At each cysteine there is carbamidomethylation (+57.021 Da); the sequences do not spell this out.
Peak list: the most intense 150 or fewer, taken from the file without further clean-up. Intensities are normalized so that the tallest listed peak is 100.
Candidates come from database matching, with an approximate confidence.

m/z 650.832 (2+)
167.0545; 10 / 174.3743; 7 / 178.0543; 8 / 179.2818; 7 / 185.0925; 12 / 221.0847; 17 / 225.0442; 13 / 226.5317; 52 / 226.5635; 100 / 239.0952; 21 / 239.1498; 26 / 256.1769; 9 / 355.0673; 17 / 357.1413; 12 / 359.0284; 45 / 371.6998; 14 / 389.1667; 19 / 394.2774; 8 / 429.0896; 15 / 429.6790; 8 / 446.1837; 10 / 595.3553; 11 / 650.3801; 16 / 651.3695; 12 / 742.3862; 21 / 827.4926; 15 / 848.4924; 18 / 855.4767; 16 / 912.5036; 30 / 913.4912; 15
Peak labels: y4+ = 389.17 | y5+ +G = 446.18 | b2+ +VR = 256.18 | b5+ +PEL = 595.36 | b6+ +M[Oxidation] = 742.39 | b6++ = 371.70 | b7+ +L = 855.48 | b8+ +G = 912.50 | b2-NH3+ = 239.15 | GPSD internal = 357.14
Peptide call: VRPELM[Oxidation]LGPSDA, probable
Mods: oxidation on M6
Molecular formula: C55H93N15O19S
Cleavages seen: 5 of 11
Source protein: fumarate hydratase (FOMPIDRAFT_1021913, S8EGJ3)
Position in protein: 457-468
Measured neutral mass: 1299.649 Da

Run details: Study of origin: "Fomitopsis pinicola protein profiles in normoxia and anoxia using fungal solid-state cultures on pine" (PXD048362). Species sampled: Fomitopsis pinicola. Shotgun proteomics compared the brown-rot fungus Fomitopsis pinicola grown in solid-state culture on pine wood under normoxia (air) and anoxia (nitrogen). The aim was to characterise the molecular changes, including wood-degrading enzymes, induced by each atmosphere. Proteolytic enzyme: trypsin. What were the spectra measured on? Orbitrap Exploris 480.